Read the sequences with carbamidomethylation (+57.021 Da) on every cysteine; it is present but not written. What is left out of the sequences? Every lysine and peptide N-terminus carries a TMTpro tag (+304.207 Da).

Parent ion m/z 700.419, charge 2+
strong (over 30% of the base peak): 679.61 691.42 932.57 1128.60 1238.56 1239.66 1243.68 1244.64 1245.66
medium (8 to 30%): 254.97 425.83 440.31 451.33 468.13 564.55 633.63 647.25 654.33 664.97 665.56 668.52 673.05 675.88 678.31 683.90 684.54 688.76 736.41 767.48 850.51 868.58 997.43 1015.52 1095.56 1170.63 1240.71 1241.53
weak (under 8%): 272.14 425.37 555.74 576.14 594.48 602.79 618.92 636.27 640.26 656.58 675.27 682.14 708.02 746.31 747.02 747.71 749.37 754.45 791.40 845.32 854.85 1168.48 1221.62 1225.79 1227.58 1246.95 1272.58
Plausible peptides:
1. YSVLTFLPR - very high
Mods: only the fixed ones
Monoisotopic mass: 1398.8196 Da
Explained intensity: 25%
Backbone bonds with an ion: 8 of 8
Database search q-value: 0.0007
Source protein: Phospholipid-transporting ATPase IB (Atp8a2, P98200)
Protein's organism: Mus musculus
Measured neutral mass: 1398.823 Da
Stretches of unproven order: none
Identified fragments: y2-NH3 (254.97), y2 (272.14), a1 (440.31), b1 (468.13), b3-H2O (636.27), b3 (654.33), prec-H2O^2+ (691.42), y6 (746.31), b4-H2O (749.37), b4 (767.48), y7 (845.32), b5-H2O (850.51), b5 (868.58), y8 (932.57), b6-H2O (997.43), b6 (1015.52), b7 (1128.60), b8 (1225.79)

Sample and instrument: The sample was obtained from Mus musculus. Proteins were digested with trypsin. Spectra from Orbitrap Eclipse, fragmentation method CID. Fragment tolerance: 0.5 m/z.